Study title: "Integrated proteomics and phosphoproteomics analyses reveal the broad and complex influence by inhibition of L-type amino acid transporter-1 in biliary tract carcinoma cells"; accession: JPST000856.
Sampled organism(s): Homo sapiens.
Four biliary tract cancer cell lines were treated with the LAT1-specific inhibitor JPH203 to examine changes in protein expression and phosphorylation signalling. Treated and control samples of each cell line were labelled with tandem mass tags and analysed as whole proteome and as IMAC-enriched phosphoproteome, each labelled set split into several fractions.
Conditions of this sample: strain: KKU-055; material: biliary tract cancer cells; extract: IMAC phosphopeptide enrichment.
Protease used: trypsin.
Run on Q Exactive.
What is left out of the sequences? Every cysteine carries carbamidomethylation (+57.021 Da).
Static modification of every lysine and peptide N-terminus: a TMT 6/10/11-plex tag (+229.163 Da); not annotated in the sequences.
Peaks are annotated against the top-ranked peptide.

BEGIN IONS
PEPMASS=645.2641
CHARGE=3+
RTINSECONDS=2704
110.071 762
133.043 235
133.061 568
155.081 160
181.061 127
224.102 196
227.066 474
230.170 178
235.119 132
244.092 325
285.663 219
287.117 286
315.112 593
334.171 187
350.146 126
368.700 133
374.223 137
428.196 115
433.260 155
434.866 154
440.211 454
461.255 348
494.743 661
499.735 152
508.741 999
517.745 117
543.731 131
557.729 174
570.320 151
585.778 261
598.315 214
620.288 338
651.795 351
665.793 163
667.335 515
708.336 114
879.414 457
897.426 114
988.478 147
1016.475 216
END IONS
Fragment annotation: y1 133.061, b2 374.223, b3 461.255, b4 598.315, b8++ 557.729, y2-H2O 244.092, b5-H3PO4 667.335, b5-H3PO4++ 334.171, b7-H3PO4 879.414, b7-H3PO4++ 440.211, b8-H3PO4 1016.475, b8-H3PO4++ 508.741, b10-H3PO4++ 585.778, b11-H3PO4++ 665.793, a3 433.260, a4 570.320, internal-PG 155.081, internal-HP 235.119, internal-PGC 315.112, internal-PDH 350.146, internal-PGCL 428.196, H immonium 110.071, C(cam) immonium 133.043, cleaved tag 230.170
Rank 1: GSSHS(+79.97)PDHPGCLMEN (0.99)
Chemical formula: C72[13C]4H118N22[15N]O30PS2
Precursor error: +0.3 ppm
Share of listed intensity explained: 67%
Bond coverage: 5 of 14
Protein match: Snurportin-1 (SNUPN, O95149)
Taxon: Homo sapiens
Measured neutral mass: 1932.770 Da